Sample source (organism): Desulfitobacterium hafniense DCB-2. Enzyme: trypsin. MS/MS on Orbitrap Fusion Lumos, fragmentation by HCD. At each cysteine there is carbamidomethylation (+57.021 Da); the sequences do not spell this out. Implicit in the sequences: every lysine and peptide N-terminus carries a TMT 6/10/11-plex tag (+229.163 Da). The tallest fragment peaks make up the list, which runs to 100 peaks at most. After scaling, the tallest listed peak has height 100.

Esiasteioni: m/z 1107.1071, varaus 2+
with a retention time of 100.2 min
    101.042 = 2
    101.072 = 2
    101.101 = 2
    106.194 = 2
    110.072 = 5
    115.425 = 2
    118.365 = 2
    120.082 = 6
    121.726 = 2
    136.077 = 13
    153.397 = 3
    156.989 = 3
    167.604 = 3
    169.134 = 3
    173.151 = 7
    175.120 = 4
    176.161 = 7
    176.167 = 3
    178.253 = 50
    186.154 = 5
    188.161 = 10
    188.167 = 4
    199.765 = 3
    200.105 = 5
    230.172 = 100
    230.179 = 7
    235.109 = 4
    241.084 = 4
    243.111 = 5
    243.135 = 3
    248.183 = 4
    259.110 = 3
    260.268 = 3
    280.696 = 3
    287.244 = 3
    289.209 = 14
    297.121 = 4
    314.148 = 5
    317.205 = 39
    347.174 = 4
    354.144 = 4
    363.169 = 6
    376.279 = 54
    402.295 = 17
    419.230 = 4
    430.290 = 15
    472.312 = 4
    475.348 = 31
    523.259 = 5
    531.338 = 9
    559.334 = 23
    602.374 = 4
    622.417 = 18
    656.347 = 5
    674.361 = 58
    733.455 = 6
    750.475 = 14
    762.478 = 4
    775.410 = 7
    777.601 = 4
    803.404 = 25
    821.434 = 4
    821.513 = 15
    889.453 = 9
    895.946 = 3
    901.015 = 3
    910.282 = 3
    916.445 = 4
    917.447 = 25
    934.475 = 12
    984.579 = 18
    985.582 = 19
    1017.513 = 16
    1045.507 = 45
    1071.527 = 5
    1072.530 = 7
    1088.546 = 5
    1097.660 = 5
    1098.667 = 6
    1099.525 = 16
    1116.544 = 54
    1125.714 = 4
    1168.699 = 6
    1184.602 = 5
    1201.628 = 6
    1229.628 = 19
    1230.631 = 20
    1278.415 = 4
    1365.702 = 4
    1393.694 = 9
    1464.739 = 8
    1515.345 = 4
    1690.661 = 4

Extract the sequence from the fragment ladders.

Charge 2+ and m/z 1107.1071 put the neutral mass of the precursor at 2212.200 Da.

y ladder (C-terminus first), start = water + proton (19.018):
y1 376.279: +357.261 = K(+229.16)
y2 475.348: +99.069 = V
y3 622.417: +147.069 = F
y4 750.475: +128.058 = Q
y5 821.513: +71.038 = A
y6 984.579: +163.066 = Y
y7 1097.660: +113.081 = L/I
y8 1168.699: +71.039 = A
Step from the last y ion to MH+: 1044.51 = residues not identified by this step

b series | from N-terminus | start H+ (1.007):
b1 317.205: +316.198 = S with the terminal +229.16
b2 430.290: +113.085 = L/I
b3 559.334: +129.044 = E
b4 674.361: +115.027 = D
b5 803.404: +129.043 = E
b6 917.447: +114.043 = N
b7 1045.507: +128.060 = Q
b8 1116.544: +71.037 = A
b9 1229.628: +113.084 = L/I

The matching peptide is SLEDENQAIYAQFVK; 2212.178 Da is its calculated mass. The masses do not tell L from I, so that choice is not read from the ladders.

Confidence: very strong
Assignments: 376.279 (y1), 475.348 (y2), 622.417 (y3), 750.475 (y4), 821.513 (y5), 984.579 (y6), 1097.660 (y7), 1168.699 (y8), 317.205 (b1), 430.290 (b2), 559.334 (b3), 674.361 (b4), 803.404 (b5), 917.447 (b6), 1045.507 (b7), 1116.544 (b8), 1229.628 (b9), 733.455 (y4-NH3), 656.347 (b4-H2O), 1099.525 (b8-NH3), 289.209 (a1), 402.295 (a2), 531.338 (a3), 775.410 (a5), 889.453 (a6), 1017.513 (a7), 1088.546 (a8), 1201.628 (a9), 200.105 (internal QA), 235.109 (internal YA), 243.111 (internal NQ), 243.135 (internal LE), 314.148 (internal NQA), 347.174 (internal AQF), 363.169 (internal YAQ), 419.230 (internal AIYA), 101.072 (imm Q), 120.082 (imm F), 136.077 (imm Y), 230.172 (intact tag), 985.582 (y6 iso1), 1098.667 (y7 iso1), 1230.631 (b9 iso1)